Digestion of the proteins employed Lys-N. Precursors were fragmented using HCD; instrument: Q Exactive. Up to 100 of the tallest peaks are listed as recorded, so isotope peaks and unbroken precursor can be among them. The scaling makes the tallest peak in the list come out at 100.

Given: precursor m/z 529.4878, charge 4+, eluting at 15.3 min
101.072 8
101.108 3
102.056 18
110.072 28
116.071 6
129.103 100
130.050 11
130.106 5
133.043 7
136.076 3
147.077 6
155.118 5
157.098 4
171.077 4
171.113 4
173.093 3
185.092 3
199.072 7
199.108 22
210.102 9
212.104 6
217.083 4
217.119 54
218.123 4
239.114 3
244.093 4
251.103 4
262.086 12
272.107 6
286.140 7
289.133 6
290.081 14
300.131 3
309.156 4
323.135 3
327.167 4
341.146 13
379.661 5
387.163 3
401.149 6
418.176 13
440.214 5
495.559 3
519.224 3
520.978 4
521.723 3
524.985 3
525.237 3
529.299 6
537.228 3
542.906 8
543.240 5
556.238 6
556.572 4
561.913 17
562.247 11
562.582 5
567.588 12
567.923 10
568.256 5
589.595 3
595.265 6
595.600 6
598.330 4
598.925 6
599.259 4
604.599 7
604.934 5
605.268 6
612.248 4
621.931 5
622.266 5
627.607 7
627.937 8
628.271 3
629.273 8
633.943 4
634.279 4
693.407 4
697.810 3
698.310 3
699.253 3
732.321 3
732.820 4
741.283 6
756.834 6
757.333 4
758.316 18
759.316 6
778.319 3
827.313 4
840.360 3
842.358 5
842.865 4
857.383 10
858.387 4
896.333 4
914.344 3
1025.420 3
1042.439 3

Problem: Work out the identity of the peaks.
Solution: Q immonium = 101.07 | a1+ = 101.11 | y1-H2O+ = 102.06 | H immonium = 110.07 | C(cam) immonium = 133.04 | internal-SP-CO = 157.10 | internal-SP = 185.09 | y2-H2O+ = 199.11 | internal-PN = 212.10 | y2+ = 217.12 | y2+ isotope = 218.12 | internal-TH = 239.11 | internal-NE = 244.09 | internal-C[Carbamidomethyl]E-CO = 262.09 | b2-NH3+ = 272.11 | y3-H2O+ = 286.14 | b2+ = 289.13 | internal-C[Carbamidomethyl]E = 290.08 | internal-NGQ = 300.13 | internal-EPN-H2O = 323.14 | internal-EPN = 341.15 | b6++ = 379.66 | internal-NGQS = 387.16 | b3-NH3+ = 401.15 | b3+ = 418.18 | internal-PNEV = 440.21 | internal-KC[Carbamidomethyl]ET = 519.22 | parent-H2O++++ = 524.99 | parent-H2O++++ isotope = 525.24 | b13+++ = 542.91 | b13+++ isotope = 543.24 | b14+++ = 561.91 | b14+++ isotope = 562.25 | b14+++ 2nd isotope = 562.58 | b15+++ = 604.60 | b15+++ isotope = 604.93 | b15+++ 2nd isotope = 605.27 | b5-NH3+ = 612.25 | b5+ = 629.27 | b6-NH3+ = 741.28 | b12++ = 756.83 | b12++ isotope = 757.33 | b6+ = 758.32 | b6+ isotope = 759.32 | b7-NH3+ = 840.36 | b7+ = 857.38 | b7+ isotope = 858.39

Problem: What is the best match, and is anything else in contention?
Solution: KC[Carbamidomethyl]EPNEVKC[Carbamidomethyl]ETHNGQSPT, almost certain

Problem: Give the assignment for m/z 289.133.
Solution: The ion observed at m/z 289.133 is b2+. It represents the first 2 residues (KC), charge 1+.